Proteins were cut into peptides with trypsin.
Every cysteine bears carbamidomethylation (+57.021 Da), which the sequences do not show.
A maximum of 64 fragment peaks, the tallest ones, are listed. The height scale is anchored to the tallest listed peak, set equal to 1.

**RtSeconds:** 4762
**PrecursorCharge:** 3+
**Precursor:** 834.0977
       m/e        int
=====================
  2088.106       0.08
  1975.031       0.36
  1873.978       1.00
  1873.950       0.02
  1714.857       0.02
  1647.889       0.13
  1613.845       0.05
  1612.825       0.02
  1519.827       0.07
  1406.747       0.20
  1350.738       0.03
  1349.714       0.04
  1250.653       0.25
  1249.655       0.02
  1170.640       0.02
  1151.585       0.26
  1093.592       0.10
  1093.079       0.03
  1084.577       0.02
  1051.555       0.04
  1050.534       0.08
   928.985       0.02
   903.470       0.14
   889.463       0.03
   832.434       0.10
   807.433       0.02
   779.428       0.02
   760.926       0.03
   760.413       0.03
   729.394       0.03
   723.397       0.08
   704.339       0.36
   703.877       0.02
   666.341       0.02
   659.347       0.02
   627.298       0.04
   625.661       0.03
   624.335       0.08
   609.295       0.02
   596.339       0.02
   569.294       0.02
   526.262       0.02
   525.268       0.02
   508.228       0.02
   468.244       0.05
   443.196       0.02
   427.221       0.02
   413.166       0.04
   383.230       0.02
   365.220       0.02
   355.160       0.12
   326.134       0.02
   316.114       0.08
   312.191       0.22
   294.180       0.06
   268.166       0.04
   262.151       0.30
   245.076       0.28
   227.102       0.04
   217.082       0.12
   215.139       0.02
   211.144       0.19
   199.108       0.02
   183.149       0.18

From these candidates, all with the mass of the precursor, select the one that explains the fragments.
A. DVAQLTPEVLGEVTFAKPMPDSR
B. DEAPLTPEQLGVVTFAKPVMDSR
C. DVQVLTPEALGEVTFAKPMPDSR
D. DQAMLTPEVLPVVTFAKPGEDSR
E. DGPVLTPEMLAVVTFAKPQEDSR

Answer: B, DEAPLTPEQLGVVTFAKPVMDSR.

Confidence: 99%
Annotated peaks: 183.149 int. PL-28; 199.108 int. TP; 211.144 int. PL; 215.139 int. LT; 217.082 a2; 227.102 int. PE; 245.076 b2; 262.151 y2; 294.180 int. PLT-18; 312.191 int. PLT; 316.114 b3; 355.160 int. PEQ; 383.230 int. APLT; 413.166 b4; 443.196 int. PVMD; 468.244 int. PEQL; 525.268 int. PEQLG; 624.335 int. PEQLGV; 627.298 b6; 666.341 int. PLTPEQ; 703.877 y13^2+; 704.339 y6; 760.413 y14^2+; 832.434 y7; 903.470 y8; 928.985 y17-17^2+; 1050.534 y9; 1084.577 y20-17^2+; 1093.079 y20^2+; 1151.585 y10; 1250.653 y11; 1406.747 y13; 1519.827 y14; 1647.889 y15; 1873.978 y17; 1975.031 y18; 2088.106 y19